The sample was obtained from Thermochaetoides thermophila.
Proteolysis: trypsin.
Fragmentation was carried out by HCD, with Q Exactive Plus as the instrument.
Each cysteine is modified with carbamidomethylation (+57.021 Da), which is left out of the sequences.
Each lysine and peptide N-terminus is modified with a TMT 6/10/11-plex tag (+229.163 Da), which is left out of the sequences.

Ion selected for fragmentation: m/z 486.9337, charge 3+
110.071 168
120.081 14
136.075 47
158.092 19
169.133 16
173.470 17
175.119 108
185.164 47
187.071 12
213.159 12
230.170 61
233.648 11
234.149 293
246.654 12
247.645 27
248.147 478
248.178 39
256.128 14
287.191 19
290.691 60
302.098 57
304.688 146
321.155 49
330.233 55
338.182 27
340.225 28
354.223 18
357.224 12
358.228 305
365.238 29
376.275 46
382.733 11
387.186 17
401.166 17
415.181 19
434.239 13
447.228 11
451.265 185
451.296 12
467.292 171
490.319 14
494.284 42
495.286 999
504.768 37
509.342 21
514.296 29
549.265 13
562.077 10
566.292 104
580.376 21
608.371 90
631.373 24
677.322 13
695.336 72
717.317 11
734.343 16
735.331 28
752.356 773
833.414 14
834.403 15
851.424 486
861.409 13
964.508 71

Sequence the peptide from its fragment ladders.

Neutral precursor mass: 1457.779 Da, from m/z 486.9337 at charge 3+.

Start at 19.018 (water plus a proton) and follow the y series from the C-terminus:
y1 175.119: +156.101 = R
y2 338.182: +163.063 = Y
y3 451.265: +113.083 = L/I
y4 566.292: +115.027 = D
y5 695.336: +129.044 = E
y6 752.356: +57.020 = G
y7 851.424: +99.068 = V
y8 964.508: +113.084 = L/I
Mass difference, last y ion to MH+: 494.28 = a gap that may be H + Q, after taking off the terminal +229.16 (this step gives no order)

b ladder, starting at 1.007 for a proton, read from the N-terminus:
b1 287.191: +286.184 = G with the terminal +229.16
b2 358.228: +71.037 = A
b3 495.286: +137.058 = H
b4 608.371: +113.085 = L/I

GAHLVGEDLYR, calculated mass 1457.783 Da, is the peptide that was matched. The mass differences alone cannot distinguish L from I.

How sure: almost certain, 99%
Peak labels: {"b3": 495.29, "y6": 752.36, "y7": 851.42, "b3(2+)": 248.15, "b2": 358.23, "y3": 451.27, "a3": 467.29, "immonium H": 110.07, "b4(2+)": 304.69, "y1": 175.12, "y4": 566.29, "b4": 608.37, "y5": 695.34, "y8": 964.51, "intact tag": 230.17, "GED internal": 302.10, "a2": 330.23, "y2-NH3": 321.16, "immonium Y": 136.08, "LV-CO internal": 185.16, "b8(2+)": 504.77, "y6-NH3": 735.33, "y2": 338.18, "a4": 580.38, "y1-NH3": 158.09, "b1": 287.19, "GEDL internal": 415.18, "b5(2+)": 354.22, "VGED internal": 401.17, "y6-H2O": 734.34, "y7-NH3": 834.40, "y7-H2O": 833.41, "y3-NH3": 434.24, "y4-NH3": 549.27, "y5-H2O": 677.32, "LV internal": 213.16, "GE internal": 187.07, "b6(2+)": 382.73}